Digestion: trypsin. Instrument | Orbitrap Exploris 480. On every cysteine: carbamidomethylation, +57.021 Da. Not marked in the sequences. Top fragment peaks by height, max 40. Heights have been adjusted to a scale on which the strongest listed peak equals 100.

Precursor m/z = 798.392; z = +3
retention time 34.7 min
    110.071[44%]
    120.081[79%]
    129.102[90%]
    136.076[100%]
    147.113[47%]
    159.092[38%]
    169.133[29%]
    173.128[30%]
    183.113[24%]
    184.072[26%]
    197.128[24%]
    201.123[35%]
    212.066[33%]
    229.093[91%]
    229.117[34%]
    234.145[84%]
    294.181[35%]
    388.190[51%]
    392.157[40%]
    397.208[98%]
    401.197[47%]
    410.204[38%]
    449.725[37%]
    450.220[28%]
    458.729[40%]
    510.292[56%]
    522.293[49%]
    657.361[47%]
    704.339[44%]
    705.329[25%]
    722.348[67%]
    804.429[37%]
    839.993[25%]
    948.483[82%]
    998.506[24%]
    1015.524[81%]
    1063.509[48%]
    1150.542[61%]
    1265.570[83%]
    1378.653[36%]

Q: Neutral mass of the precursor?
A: Multiplying (m/z − 1.00728) by 3 gives a neutral mass of 2392.154 Da.

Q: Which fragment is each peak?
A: 147.113 (y1 +K), 234.145 (y2 +S), 397.208 (y3 +Y), 510.292 (y4 +L), 657.361 (y5 +F), 804.429 (y6 +F), 948.483 (y8 +GS), 1063.509 (y9 +D), 1150.542 (y10 +S), 1265.570 (y11 +D), 1378.653 (y12 +L), 229.093 (b2 +NN), 392.157 (b3 +Y), 722.348 (b6 +KTT), 410.204 (b7 2+ +P), 458.729 (b8 2+ +P), 1015.524 (b9 +V), 129.102 (y1-H2O), 212.066 (b2-NH3), 704.339 (b6-H2O), 401.197 (b7-H2O 2+), 449.725 (b8-H2O 2+), 450.220 (b8-NH3 2+), 169.133 (int(PV-CO)), 197.128 (int(PV)), 201.123 (int(LD-CO)), 229.117 (int(LD)), 294.181 (int(PPV)), 522.293 (int(PPVLD)), 120.081 (Imm-F), 136.076 (Imm-Y)

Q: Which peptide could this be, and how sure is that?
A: NNYKTTPPVLDSDGSFFLYSK - 0.99

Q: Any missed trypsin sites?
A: Yes, 1; the enzyme did not cut after K4.

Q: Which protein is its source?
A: Immunoglobulin gamma-1 heavy chain (P0DOX5), residues 391 to 411 (shared; other genes: 1).

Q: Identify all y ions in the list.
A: y1, y2, y3, y4, y5, y6, y8, y9, y10, y11 and y12.

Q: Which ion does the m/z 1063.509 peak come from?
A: m/z 1063.509 = y9; the last 9 residues (DGSFFLYSK), charge 1+.